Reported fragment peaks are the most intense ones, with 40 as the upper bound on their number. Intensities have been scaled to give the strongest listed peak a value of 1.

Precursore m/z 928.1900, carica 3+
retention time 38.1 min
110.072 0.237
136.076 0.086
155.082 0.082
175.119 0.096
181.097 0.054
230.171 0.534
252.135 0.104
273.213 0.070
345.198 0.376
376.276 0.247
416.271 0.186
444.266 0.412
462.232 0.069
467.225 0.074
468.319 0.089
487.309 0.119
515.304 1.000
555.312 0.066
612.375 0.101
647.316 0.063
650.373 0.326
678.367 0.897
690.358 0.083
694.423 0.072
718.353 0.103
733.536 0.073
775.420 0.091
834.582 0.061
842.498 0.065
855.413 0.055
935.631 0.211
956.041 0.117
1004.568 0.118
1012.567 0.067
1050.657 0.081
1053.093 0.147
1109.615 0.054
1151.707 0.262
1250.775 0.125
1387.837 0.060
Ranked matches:
  (tmt)-DVAYPPGPPSNAHVTDTTK(tmt)K(tmt) - secure
Chemical formula: C116[13C]12H203N28[15N]3O37
Precursor error: +7.6 ppm
Bond coverage: 14 of 19
From protein: Titin (Ttn, A2ASS6)
Location: 22457-22476
Species: Mus musculus
Identified fragments: 515.30 b3, 678.37 b4, 230.17 cleaved tag, 444.27 b2, 345.20 b1, 650.37 a4, 1151.71 y6, 376.28 y1, 110.07 imm H, 935.63 y4, 416.27 a2, 1053.09 y16^2, 1250.78 y7, 487.31 a3, 1004.57 y15^2, 956.04 y14^2, 252.14 PPG internal, 775.42 b5, 468.32 y4^2, 136.08 imm Y, 155.08 PG internal, 1050.66 y5, 467.23 PPSNA internal, 733.54 y2, 694.42 y8^2, 834.58 y3, 1387.84 y8

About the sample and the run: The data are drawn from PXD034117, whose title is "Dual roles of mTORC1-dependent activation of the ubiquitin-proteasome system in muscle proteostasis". The sample comes from Mus musculus. Protease used: trypsin. Spectra were acquired on Q Exactive HF.